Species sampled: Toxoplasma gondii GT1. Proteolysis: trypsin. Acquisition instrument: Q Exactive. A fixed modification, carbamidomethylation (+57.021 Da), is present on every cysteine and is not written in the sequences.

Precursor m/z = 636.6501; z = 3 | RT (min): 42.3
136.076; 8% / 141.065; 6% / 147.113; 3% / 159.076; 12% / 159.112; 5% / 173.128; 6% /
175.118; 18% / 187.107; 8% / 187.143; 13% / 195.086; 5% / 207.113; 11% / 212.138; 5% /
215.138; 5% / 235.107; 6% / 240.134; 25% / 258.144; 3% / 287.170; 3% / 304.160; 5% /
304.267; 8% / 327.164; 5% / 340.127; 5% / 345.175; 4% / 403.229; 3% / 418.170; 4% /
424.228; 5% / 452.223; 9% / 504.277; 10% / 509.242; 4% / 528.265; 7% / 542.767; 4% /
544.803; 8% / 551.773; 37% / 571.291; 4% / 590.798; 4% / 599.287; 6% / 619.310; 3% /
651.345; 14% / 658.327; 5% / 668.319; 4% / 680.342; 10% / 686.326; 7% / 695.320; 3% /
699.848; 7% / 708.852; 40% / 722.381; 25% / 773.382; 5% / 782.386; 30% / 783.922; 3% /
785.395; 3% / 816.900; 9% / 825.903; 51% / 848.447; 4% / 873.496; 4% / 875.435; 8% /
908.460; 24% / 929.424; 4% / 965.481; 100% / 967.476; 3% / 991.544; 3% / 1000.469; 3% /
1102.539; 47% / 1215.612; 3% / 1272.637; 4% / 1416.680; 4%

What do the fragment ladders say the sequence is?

Precursor m/z 636.6501, charge 3+, neutral mass 1906.928 Da.

Stepping through the y ions from the C-terminus, beginning from water plus a proton (19.018):
y1 175.118: +156.100 = R
y2 304.160: +129.042 = E
y3 403.229: +99.069 = V
y4 504.277: +101.048 = T
y5 651.345: +147.068 = F
y6 722.381: +71.036 = A
y7 908.460: +186.079 = W
y8 965.481: +57.021 = G
y9 1102.539: +137.058 = H
y10 1215.612: +113.073 = L/I
y11 1272.637: +57.025 = G
From the end of the y ladder to the whole peptide (MH+): 635.30 = an unread stretch

b series, N-terminal residue first, counted from a proton (1.007):
b2 159.076: +158.069 = a gap, perhaps A + S, or G + T
b3 258.144: +99.068 = V
b4 345.175: +87.031 = S

The complement of y 1272.637 lies 291.13 from b 345.175: a gap, perhaps Q + Y

Reading, N- to C-terminus: [gap 158.069]VS[gap 291.13]GLHGWAFTVER (unresolved stretches are given as masses). Leu and Ile weigh the same, so both are written L.

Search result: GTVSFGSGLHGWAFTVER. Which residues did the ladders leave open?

GT weighs 158.069, for the gap of 158.069.
FGS weighs 291.122, for the gap of 291.13.
Whole peptide: calculated 1906.933 Da, measured 1906.928.

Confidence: 99%
Fragment assignments: y(1)+ (175.118), y(2)+ (304.160), y(3)+ (403.229), y(4)+ (504.277), y(5)+ (651.345), y(6)+ (722.381), y(7)+ (908.460), y(8)+ (965.481), y(9)+ (1102.539), y(9)++ (551.773), y(10)+ (1215.612), y(11)+ (1272.637), y(12)++ (680.342), y(13)++ (708.852), y(14)++ (782.386), y(15)++ (825.903), y(16)++ (875.435), b(2)+ (159.076), b(3)+ (258.144), b(4)+ (345.175), y(9)-H2O++ (542.767), y(13)-H2O++ (699.848), y(14)-H2O++ (773.382), y(15)-H2O++ (816.900), b(2)-H2O+ (141.065), b(3)-H2O+ (240.134), b(4)-H2O+ (327.164), int VS-CO (159.112), int VS (187.107), int HG (195.086), int SF-CO (207.113), int SF (235.107)